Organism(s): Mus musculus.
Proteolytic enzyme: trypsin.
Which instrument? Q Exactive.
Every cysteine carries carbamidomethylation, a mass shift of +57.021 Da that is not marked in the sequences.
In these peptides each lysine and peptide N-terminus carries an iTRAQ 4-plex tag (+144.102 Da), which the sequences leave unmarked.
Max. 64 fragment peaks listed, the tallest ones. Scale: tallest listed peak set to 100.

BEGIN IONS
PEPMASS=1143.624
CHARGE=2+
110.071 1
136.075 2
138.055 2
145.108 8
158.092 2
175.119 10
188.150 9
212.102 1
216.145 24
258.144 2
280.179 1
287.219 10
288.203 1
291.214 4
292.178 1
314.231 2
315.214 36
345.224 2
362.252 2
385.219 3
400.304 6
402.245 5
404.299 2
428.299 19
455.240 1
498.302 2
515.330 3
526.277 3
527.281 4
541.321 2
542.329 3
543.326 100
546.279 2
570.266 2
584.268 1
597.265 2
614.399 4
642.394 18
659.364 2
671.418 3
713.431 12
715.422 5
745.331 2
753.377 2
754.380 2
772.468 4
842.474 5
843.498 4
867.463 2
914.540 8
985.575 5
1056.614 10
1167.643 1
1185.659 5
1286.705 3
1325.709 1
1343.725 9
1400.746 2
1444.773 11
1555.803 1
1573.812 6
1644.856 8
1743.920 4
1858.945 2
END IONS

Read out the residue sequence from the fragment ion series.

The precursor ion at m/z 1143.624 carries charge 2+, so its neutral mass is 2285.233 Da.

y series, reading in from the C-terminus, initial value water plus a proton (19.018):
y1 175.119: +156.101 = R
y2 288.203: +113.084 = L/I
y3 345.224: +57.021 = G
y4 402.245: +57.021 = G
y5 515.330: +113.085 = L/I
y6 614.399: +99.069 = V
y7 671.418: +57.019 = G
y8 772.468: +101.050 = T
y9 843.498: +71.030 = A
y10 914.540: +71.042 = A
y11 985.575: +71.035 = A
y12 1056.614: +71.039 = A
y13 1185.659: +129.045 = E
y14 1286.705: +101.046 = T
y15 1343.725: +57.020 = G
y16 1444.773: +101.048 = T
y17 1573.812: +129.039 = E
y18 1644.856: +71.044 = A
y19 1743.920: +99.064 = V
y20 1858.945: +115.025 = D
From: last y ion; to: whole peptide (MH+); difference: 427.30 = an unassigned stretch

Series: b; read from: N-terminus; start: a proton (1.007):
b1 216.145: +215.138 = A with the terminal +144.10
b2 315.214: +99.069 = V
b3 428.299: +113.085 = L/I
b4 543.326: +115.027 = D
b5 642.394: +99.068 = V
b6 713.431: +71.037 = A
b7 842.474: +129.043 = E

So the match is AVLDVAETGTEAAAATGVIGGIR, and its mass works out to 2285.235 Da. These steps cannot tell L from I.

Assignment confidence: high
Fragment ions: y1+ (175.119), y2+ (288.203), y3+ (345.224), y4+ (402.245), y5+ (515.330), y6+ (614.399), y7+ (671.418), y8+ (772.468), y9+ (843.498), y10+ (914.540), y11+ (985.575), y12+ (1056.614), y13+ (1185.659), y14+ (1286.705), y15+ (1343.725), y16+ (1444.773), y17+ (1573.812), y18+ (1644.856), y19+ (1743.920), y20+ (1858.945), b1+ (216.145), b2+ (315.214), b3+ (428.299), b4+ (543.326), b5+ (642.394), b6+ (713.431), b7+ (842.474), y1-NH3+ (158.092), y4-NH3+ (385.219), y5-NH3+ (498.302), y13-H2O+ (1167.643), y15-H2O+ (1325.709), y17-H2O+ (1555.803), a1+ (188.150), a2+ (287.219), a3+ (400.304), internal TGV (258.144), tag ion (145.108)